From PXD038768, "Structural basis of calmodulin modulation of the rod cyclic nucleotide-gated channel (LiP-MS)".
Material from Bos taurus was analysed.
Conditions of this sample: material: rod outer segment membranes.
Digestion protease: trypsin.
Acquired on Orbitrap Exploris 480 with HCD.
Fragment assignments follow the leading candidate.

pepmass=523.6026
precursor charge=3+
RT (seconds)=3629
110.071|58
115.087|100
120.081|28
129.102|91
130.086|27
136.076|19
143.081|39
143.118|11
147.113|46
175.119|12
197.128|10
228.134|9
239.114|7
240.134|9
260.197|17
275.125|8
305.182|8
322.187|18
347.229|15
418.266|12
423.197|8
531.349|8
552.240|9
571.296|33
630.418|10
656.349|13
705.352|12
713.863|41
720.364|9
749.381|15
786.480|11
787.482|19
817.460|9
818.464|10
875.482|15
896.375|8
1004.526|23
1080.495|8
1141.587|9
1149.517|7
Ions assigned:
- 115.087: a2
- 129.102: y1-18
- 110.071: H immonium
- 147.113: y1
- 713.863: y13(2+)
- 143.081: b2
- 571.296: y10(2+)
- 130.086: y1-17
- 1004.526: y9
- 260.197: y2
- 347.229: y3
- 875.482: y8
- 749.381: y14(2+)
- 656.349: y12(2+)
- 705.352: y13-17(2+)
- 418.266: y4
- 1141.587: y10
- 423.197: DGLH internal
- 531.349: y5
Possible peptides: {"AADGLHENETLASLK": "very strong"}
Mods: none
Formula: C66H109N19O25
Calculated mass: 1567.7842 Da
Matched intensity: 71%
Bonds covered: 11 of 14
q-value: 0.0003
Protein's organism: Bos taurus
Measured neutral mass: 1567.786 Da
Termini: one end was not made by the enzyme